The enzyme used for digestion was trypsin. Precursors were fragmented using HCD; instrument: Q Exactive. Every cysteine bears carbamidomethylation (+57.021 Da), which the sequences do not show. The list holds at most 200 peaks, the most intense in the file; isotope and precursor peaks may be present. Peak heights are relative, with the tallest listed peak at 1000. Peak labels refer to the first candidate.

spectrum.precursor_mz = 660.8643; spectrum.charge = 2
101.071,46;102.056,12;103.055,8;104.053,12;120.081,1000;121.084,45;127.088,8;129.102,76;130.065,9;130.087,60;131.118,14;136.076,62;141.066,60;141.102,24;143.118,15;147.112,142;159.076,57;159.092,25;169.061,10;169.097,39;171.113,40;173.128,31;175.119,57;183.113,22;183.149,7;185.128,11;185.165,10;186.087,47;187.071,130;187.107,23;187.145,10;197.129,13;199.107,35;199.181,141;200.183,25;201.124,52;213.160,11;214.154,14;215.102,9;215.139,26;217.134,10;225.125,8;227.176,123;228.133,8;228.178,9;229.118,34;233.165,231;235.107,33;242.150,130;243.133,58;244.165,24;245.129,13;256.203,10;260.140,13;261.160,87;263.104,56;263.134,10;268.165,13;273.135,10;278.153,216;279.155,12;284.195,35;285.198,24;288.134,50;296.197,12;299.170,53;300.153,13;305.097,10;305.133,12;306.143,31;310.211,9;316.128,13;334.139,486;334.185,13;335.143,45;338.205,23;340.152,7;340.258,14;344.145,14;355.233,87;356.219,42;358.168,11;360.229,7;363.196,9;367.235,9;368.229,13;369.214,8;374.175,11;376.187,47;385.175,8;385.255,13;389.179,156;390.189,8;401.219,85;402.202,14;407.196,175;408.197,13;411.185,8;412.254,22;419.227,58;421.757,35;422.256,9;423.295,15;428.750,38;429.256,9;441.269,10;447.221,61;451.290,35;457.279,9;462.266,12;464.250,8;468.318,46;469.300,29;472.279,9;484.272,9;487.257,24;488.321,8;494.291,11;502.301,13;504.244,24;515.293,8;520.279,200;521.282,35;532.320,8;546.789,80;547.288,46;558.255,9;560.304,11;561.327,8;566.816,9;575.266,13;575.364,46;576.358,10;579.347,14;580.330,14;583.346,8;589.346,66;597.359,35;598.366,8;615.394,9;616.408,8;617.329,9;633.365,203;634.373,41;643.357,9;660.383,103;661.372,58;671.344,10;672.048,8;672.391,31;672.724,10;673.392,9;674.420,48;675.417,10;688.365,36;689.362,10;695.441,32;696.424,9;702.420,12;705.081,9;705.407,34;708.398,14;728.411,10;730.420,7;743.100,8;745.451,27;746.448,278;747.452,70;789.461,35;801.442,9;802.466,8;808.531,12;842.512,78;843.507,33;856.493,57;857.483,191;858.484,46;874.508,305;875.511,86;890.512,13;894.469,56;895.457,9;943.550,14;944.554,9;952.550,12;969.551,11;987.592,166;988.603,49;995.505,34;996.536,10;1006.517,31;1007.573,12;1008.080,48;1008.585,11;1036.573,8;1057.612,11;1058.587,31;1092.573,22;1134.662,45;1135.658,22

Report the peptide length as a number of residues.
11 amino acid residues.

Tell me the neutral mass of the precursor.
The calculation (m/z − 1.00728) × 2 returns 1319.714 Da.

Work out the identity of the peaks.
y1 = 147.112, y2 = 278.153, y3 = 407.196, y4 = 520.279, y5 = 633.365, y6 = 746.448, y7 = 874.508, y8 = 987.592, y9 = 1134.662, b2 = 187.071, b3 = 334.139, b4 = 447.221, b6 = 688.365, y1-H2O = 129.102, y1-NH3 = 130.087, y7-H2O = 856.493, y7-NH3 = 857.483, y7-H2O++ = 428.750, b2-H2O = 169.061, b3-H2O = 316.128, b5-NH3 = 558.255, b6-NH3 = 671.344, a2 = 159.076, a3 = 306.143, a4 = 419.227, int(LL-CO) = 199.181, int(LQ-CO) = 214.154, int(IE-CO) = 215.139, int(IE-H2O) = 225.125, int(LL) = 227.176, int(FL-CO) = 233.165, int(DF-CO) = 235.107, int(LQ) = 242.150, int(IE) = 243.133, int(FL) = 261.160, int(DF) = 263.104, int(LIE-H2O) = 338.205, int(LLI) = 340.258, int(LQL) = 355.233, int(LIE) = 356.219, int(IEM) = 374.175, int(DFL) = 376.187, int(LQLL) = 468.318, int(LLIE) = 469.300, int(LIEM) = 487.257, int(FLQL) = 502.301, int(DFLQ) = 504.244, imm(Q) = 101.071, imm(E) = 102.056, imm(M) = 104.053, imm(F) = 120.081, imm(F) M+1 = 121.084, int(LL-CO) M+1 = 200.183, int(LL) M+1 = 228.178, y2 M+1 = 279.155, b3 M+1 = 335.143, y3 M+1 = 408.197, y7-H2O++ M+1 = 429.256, y4 M+1 = 521.282, y5 M+1 = 634.373, b6 M+1 = 689.362, y6 M+1 = 747.452, y7-NH3 M+1 = 858.484, y7 M+1 = 875.511, y8 M+1 = 988.603, y9 M+1 = 1135.658

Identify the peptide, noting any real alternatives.
ADFLQLLIEMK
How sure: 0.99

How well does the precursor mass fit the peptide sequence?
The m/z calculates to 660.8652, so the error is -1.4 ppm.

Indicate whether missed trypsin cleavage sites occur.
None were missed.